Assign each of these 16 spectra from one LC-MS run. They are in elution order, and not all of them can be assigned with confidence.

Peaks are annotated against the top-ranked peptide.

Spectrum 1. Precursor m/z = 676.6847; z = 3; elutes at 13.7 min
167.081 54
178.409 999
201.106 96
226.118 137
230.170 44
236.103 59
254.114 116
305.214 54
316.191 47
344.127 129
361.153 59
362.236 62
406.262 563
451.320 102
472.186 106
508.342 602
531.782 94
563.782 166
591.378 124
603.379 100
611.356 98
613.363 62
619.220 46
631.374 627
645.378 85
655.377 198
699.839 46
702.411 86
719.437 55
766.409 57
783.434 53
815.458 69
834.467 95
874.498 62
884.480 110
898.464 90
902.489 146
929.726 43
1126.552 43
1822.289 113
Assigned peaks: 226.118 -> PQ internal | 305.214 -> cleaved tag | 344.127 -> PMD internal | 406.262 -> b1 | 451.320 -> y1 | 472.186 -> PMDQ internal | 508.342 -> y2 | 531.782 -> y7-CH4SO^2+ | 563.782 -> y7^2+ | 591.378 -> y3-CH4SO | 603.379 -> a3 | 613.363 -> b3-H2O | 619.220 -> PMDQM[+15.9949] internal | 631.374 -> b3 | 655.377 -> y3 | 719.437 -> y4-CH4SO | 766.409 -> y4-NH3 | 783.434 -> y4 | 815.458 -> b5 | 834.467 -> y5-CH4SO | 874.498 -> a6 | 884.480 -> b6-H2O | 898.464 -> y5 | 902.489 -> b6 | 1126.552 -> y7
Peptide: [+304.2071]-TPQPSSPMDQM[+15.9949]GK[+304.2071], very strong, 99%
Protein: AT-rich interactive domain-containing protein 1A (ARID1A, O14497) | Neutral mass: 2027.032 Da

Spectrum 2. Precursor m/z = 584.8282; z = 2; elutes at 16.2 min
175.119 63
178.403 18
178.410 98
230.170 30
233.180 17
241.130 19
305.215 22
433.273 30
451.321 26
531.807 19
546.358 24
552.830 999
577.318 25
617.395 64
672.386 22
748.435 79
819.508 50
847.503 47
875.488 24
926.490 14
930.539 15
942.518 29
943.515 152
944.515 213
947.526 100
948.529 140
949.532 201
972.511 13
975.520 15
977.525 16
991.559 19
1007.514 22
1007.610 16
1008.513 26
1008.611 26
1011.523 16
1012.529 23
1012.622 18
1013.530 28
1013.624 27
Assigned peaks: 175.119 -> y1 | 305.215 -> cleaved tag | 433.273 -> b1 | 546.358 -> b2 | 552.830 -> p-CH4SO^2+ | 617.395 -> b3 | 672.386 -> y6-CH4SO | 748.435 -> b4 | 819.508 -> a5 | 847.503 -> b5 | 930.539 -> b6-CH4SO
Peptide: [+304.2071]-QLAMVM[+15.9949]R, strong, 90%
Protein: Glia-derived nexin (SERPINE2, P07093) | Neutral mass: 1167.642 Da

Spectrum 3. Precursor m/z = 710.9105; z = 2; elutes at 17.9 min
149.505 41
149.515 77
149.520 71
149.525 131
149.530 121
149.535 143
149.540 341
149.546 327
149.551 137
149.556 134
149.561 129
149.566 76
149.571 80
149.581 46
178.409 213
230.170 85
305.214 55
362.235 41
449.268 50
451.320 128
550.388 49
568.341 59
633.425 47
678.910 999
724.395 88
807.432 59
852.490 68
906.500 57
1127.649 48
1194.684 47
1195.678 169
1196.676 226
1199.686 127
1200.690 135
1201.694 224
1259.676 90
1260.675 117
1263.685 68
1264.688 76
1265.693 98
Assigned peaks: 305.214 -> cleaved tag | 362.235 -> b1 | 449.268 -> b2 | 451.320 -> y1 | 550.388 -> y2 | 568.341 -> a3 | 633.425 -> y3-CH4SO | 678.910 -> p-CH4SO^2+ | 724.395 -> b5 | 807.432 -> b6-CH4SO | 906.500 -> b7-CH4SO
Peptide: [+304.2071]-GSFGAM[+15.9949]VK[+304.2071], strong, 90%
Protein: Isoform 4 of Epidermal growth factor receptor substrate 15-like 1 (EPS15L1, Q9UBC2-4) | Neutral mass: 1419.806 Da

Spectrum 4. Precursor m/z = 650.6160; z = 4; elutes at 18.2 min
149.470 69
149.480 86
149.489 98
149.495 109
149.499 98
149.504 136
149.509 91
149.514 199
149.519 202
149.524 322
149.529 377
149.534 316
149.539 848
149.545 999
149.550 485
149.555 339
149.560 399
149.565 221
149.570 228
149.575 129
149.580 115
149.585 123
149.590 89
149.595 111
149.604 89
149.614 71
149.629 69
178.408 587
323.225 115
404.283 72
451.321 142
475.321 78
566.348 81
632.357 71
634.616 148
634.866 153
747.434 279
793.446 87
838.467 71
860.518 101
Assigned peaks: 404.283 -> b1 | 451.321 -> y1 | 475.321 -> b2 | 566.348 -> y2 | 634.616 -> p-CH4SO^4+ | 634.866 -> p-CH4SO^4+ 13C | 747.434 -> b5 | 860.518 -> b6
Peptide: [+304.2071]-VAASNIVQM[+15.9949]K[+304.2071]DDHDK[+304.2071], strong, 90%
Protein: Proteasome subunit beta type-2 (PSMB2, P49721) | Neutral mass: 2598.435 Da

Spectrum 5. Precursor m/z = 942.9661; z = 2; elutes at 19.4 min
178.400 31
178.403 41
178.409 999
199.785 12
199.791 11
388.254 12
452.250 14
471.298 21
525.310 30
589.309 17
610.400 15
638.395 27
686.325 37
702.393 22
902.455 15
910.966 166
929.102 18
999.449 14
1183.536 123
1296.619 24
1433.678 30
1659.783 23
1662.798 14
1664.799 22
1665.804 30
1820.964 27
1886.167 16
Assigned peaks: 452.250 -> b1 | 525.310 -> b2-CH4SO | 589.309 -> b2 | 638.395 -> b3-CH4SO | 686.325 -> y5 | 702.393 -> b3 | 910.966 -> p-CH4SO^2+ | 999.449 -> y8 | 1183.536 -> y10 | 1296.619 -> y11 | 1433.678 -> y12
Peptide: [+304.2071]-M[+15.9949]HLPSPTDSNFYR, strong, 90%
Protein: Epidermal growth factor receptor (EGFR, P00533) | Neutral mass: 1883.918 Da

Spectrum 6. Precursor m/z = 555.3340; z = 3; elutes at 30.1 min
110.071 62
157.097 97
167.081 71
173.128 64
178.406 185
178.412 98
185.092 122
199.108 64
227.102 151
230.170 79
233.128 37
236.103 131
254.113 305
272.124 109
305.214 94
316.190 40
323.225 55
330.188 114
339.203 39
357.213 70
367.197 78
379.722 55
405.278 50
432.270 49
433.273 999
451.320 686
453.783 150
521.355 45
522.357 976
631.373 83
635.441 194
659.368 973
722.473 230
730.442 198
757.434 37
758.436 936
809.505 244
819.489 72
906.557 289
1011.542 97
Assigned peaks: 157.097 -> PS-CO internal | 167.081 -> PS-H2O internal | 185.092 -> PS internal | 199.108 -> PE-CO internal | 227.102 -> PE internal | 254.113 -> PSS-H2O internal | 272.124 -> PSS internal | 305.214 -> cleaved tag | 405.278 -> a1 | 433.273 -> b1 | 451.320 -> y1 | 453.783 -> y6^2+ | 522.357 -> y2 | 631.373 -> a3 | 635.441 -> y3 | 659.368 -> b3 | 722.473 -> y4 | 730.442 -> a4 | 758.436 -> b4 | 809.505 -> y5 | 906.557 -> y6 | 1011.542 -> b7-H2O
Peptide: [+304.2071]-QPEVPSSLAK[+304.2071], very strong, 99%
Protein: Protein Niban 1 (NIBAN1, Q9BZQ8) | Neutral mass: 1662.980 Da

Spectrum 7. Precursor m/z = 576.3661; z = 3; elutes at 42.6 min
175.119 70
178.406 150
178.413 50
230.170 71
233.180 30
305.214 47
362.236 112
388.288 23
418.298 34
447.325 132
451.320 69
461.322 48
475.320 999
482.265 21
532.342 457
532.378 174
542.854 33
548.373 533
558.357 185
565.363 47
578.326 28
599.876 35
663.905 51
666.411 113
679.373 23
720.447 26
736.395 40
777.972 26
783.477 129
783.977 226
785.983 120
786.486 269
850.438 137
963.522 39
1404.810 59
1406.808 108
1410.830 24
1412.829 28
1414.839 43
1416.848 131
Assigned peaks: 175.119 -> y1 | 305.214 -> cleaved tag | 418.298 -> b1 | 461.322 -> b3^2+ | 542.854 -> b4^2+ | 599.876 -> b5^2+ | 663.905 -> b6^2+ | 720.447 -> b7^2+
Peptide: [+304.2071]-LAK[+304.2071]YNQLLR, strong, 90%
Protein: Alpha-enolase (ENO1, P06733) | Neutral mass: 1726.076 Da

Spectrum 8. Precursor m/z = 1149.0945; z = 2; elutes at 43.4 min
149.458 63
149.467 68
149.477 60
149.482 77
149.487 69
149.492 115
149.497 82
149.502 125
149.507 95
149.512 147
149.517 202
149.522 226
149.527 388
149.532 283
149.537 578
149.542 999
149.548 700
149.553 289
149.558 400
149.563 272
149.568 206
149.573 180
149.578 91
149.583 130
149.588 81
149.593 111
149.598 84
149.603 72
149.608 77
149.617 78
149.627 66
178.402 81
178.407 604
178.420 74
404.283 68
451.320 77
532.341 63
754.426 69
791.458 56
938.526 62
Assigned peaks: 404.283 -> b1 | 451.320 -> y1 | 532.341 -> b2 | 754.426 -> y4 | 791.458 -> b5 | 938.526 -> b6
Peptide: [+304.2071]-VQSTAFFSGDQASTDK[+304.2071], strong, 90%
Protein: Ribonuclease H2 subunit B (RNASEH2B, Q5TBB1) | Neutral mass: 2296.174 Da

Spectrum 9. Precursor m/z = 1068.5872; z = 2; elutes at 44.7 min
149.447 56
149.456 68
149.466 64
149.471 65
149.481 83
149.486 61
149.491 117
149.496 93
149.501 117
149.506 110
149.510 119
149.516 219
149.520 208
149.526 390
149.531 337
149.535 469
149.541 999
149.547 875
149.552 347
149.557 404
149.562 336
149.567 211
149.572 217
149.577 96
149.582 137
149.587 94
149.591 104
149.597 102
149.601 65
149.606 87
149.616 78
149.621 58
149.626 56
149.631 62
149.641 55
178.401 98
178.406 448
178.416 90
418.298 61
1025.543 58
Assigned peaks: 418.298 -> b1 | 1025.543 -> y6
Peptide: [+304.2071]-IGSSLSYVNTTEEK[+304.2071], weak, 60%
Neutral mass: 2135.160 Da

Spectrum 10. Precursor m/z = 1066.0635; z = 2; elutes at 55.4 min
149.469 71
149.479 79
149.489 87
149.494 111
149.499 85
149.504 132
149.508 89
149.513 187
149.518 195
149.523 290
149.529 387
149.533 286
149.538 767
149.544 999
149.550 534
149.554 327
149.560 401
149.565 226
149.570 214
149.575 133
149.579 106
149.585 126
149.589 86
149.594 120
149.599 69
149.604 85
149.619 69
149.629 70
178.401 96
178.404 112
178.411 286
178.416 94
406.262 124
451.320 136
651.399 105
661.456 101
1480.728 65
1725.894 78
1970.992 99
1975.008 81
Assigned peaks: 406.262 -> b1 | 451.320 -> y1 | 651.399 -> y3 | 1480.728 -> b11
Peptide: [+304.2071]-TTGFYSGFSEVAEK[+304.2071], weak, 60%
Neutral mass: 2130.112 Da

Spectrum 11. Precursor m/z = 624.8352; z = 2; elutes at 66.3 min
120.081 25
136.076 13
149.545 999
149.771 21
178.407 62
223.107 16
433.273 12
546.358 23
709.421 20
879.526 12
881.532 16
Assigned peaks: 120.081 -> imm F | 136.076 -> imm Y | 223.107 -> y2 | 433.273 -> b1 | 546.358 -> b2 | 709.421 -> b3 | 879.526 -> b5
Peptide: [+304.2071]-QLYLGM[+15.9949]FG, strong, 90%
Protein: Tetratricopeptide repeat protein 9C (TTC9C, Q8N5M4) | Neutral mass: 1247.656 Da

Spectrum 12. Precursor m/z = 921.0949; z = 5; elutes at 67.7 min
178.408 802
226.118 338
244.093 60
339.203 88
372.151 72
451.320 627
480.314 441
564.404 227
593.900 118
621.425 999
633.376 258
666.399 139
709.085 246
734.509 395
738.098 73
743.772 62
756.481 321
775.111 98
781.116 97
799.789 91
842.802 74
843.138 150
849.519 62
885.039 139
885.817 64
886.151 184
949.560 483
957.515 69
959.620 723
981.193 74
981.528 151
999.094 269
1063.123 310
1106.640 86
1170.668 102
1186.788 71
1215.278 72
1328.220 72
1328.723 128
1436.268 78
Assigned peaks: 226.118 -> PQ internal | 244.093 -> DQ internal | 339.203 -> PQL internal | 372.151 -> DQQ internal | 451.320 -> y1 | 480.314 -> y6^2+ | 564.404 -> y2 | 593.900 -> b5^2+ | 621.425 -> y3 | 633.376 -> b11^3+ | 666.399 -> b12^3+ | 709.085 -> b13^3+ | 734.509 -> y4 | 738.098 -> b14^3+ | 756.481 -> b8^2+ | 799.789 -> b16^3+ | 842.802 -> b17^3+ | 843.138 -> b17^3+ 13C | 849.519 -> b9^2+ | 885.039 -> b10^2+ | 885.817 -> b18^3+ | 886.151 -> b18^3+ 13C | 949.560 -> b11^2+ | 957.515 -> b20^3+ | 959.620 -> y6 | 981.193 -> b21^3+ | 981.528 -> b21^3+ 13C | 999.094 -> b12^2+ | 1063.123 -> b13^2+ | 1106.640 -> b14^2+ | 1170.668 -> b15^2+ | 1186.788 -> b5 | 1328.220 -> b18^2+ | 1328.723 -> b18^2+ 13C
Peptide: [+304.2071]-RK[+304.2071]PPVPLDWAEVQSQGEETNASDQQNEPQLGLK[+304.2071], very strong, 99%
Protein: SUMO-activating enzyme subunit 2 (UBA2, Q9UBT2) | Neutral mass: 4600.438 Da

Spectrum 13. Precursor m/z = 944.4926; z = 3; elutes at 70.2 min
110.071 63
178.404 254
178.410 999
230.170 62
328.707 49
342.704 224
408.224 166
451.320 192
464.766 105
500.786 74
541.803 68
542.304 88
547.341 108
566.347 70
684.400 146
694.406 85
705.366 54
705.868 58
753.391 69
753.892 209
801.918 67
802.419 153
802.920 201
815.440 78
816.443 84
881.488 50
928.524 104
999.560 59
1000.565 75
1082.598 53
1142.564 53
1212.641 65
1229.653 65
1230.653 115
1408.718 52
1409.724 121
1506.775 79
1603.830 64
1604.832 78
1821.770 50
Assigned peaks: 110.071 -> imm H | 342.704 -> b3^2+ | 408.224 -> b4^2+ | 451.320 -> y1 | 464.766 -> b5^2+ | 541.803 -> b7-H2O^2+ | 542.304 -> b7-H2O^2+ 13C | 547.341 -> b2 | 566.347 -> y2 | 684.400 -> b3 | 694.406 -> y3 | 753.391 -> y10^2+ | 801.918 -> y11^2+ | 815.440 -> b4 | 928.524 -> b5 | 999.560 -> b6 | 1082.598 -> b7-H2O | 1229.653 -> b8 | 1408.718 -> y9
Peptide: [+304.2071]-ELHMLATEPPPGITC[+57.0215]WQDK[+304.2071], very strong, 99%
Protein: Ubiquitin-conjugating enzyme E2 T (UBE2T, Q9NPD8) | Neutral mass: 2830.456 Da

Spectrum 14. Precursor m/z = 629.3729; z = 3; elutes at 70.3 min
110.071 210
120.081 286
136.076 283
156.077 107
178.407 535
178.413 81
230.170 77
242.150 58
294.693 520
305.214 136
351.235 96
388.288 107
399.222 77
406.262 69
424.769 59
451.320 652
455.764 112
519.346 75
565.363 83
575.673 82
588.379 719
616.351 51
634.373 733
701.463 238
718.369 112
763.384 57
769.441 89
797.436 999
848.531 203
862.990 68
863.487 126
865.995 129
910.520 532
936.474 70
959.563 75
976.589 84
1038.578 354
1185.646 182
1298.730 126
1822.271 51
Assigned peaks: 110.071 -> imm H | 120.081 -> imm F | 136.076 -> imm Y | 242.150 -> IQ internal | 294.693 -> y2^2+ | 305.214 -> cleaved tag | 351.235 -> y3^2+ | 406.262 -> b1 | 424.769 -> y4^2+ | 451.320 -> y1 | 519.346 -> b2 | 588.379 -> y2 | 634.373 -> b3 | 701.463 -> y3 | 769.441 -> a4 | 797.436 -> b4 | 848.531 -> y4 | 910.520 -> b5 | 959.563 -> y5-NH3 | 976.589 -> y5 | 1038.578 -> b6 | 1185.646 -> b7 | 1298.730 -> b8
Peptide: [+304.2071]-TIDYIQFLHK[+304.2071], very strong, 99%
Protein: Max-like protein X (MLX, Q9UH92) | Neutral mass: 1885.097 Da

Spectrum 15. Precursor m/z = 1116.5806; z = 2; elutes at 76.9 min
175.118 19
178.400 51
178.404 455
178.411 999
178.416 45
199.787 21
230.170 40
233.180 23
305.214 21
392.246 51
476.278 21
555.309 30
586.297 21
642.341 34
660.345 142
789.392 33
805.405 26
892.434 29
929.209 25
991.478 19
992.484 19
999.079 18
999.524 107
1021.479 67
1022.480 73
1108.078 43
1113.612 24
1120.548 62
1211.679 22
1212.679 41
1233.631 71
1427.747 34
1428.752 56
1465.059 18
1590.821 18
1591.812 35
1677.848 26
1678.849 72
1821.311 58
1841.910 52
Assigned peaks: 175.118 -> y1 | 305.214 -> cleaved tag | 392.246 -> b1 | 555.309 -> b2 | 586.297 -> y5-NH3 | 642.341 -> b3 | 660.345 -> y6 | 789.392 -> y7 | 805.405 -> b4 | 892.434 -> b5 | 999.524 -> y9 | 1021.479 -> b6 | 1022.480 -> b6 13C | 1120.548 -> b7 | 1211.679 -> y11 | 1233.631 -> b8 | 1427.747 -> y13 | 1428.752 -> y13 13C | 1590.821 -> y14 | 1677.848 -> y15
Peptide: [+304.2071]-SYSYSEVLPIEGPPSFR, very strong, 99%
Protein: RAB6A-GEF complex partner protein 2 (RGP1, Q92546) | Neutral mass: 2231.147 Da

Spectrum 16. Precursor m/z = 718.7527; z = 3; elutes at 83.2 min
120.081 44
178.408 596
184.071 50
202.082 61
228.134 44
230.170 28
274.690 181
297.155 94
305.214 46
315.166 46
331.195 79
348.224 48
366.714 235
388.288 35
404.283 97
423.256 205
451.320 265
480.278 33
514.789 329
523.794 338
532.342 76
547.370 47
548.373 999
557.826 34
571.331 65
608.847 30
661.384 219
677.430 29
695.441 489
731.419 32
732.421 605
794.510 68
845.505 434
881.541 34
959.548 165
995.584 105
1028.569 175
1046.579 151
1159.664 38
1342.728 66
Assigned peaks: 120.081 -> imm F | 184.071 -> NS-H2O internal | 202.082 -> NS internal | 228.134 -> IN internal | 274.690 -> y2^2+ | 297.155 -> INS-H2O internal | 305.214 -> cleaved tag | 315.166 -> INS internal | 348.224 -> y3^2+ | 404.283 -> b1 | 451.320 -> y1 | 532.342 -> b2 | 548.373 -> y2 | 661.384 -> b3 | 677.430 -> y3-H2O | 695.441 -> y3 | 732.421 -> b4 | 794.510 -> y4 | 845.505 -> b5 | 881.541 -> y5 | 959.548 -> b6 | 995.584 -> y7 | 1028.569 -> b7-H2O | 1046.579 -> b7 | 1159.664 -> b8 | 1342.728 -> b11-H2O
Peptide: [+304.2071]-VQEAINSLGGSVFPK[+304.2071], very strong, 99%
Protein: Translation initiation factor eIF2 assembly protein (CDC123, O75794) | Neutral mass: 2153.236 Da

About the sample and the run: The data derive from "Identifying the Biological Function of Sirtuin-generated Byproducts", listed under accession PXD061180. The biological material was derived from Homo sapiens. Recorded for this sample: strain: HCT116; material: cell lysate; extract: soluble fraction after 48-58 °C heat gradient; multiplexed treatments: water control, O-acetyl-ADP-ribose, ADP-ribose, nicotinamide, NAD, AMP (1 mM each). Proteolysis: trypsin. For these measurements the instrument was Orbitrap Fusion Lumos and fragmentation was done by HCD.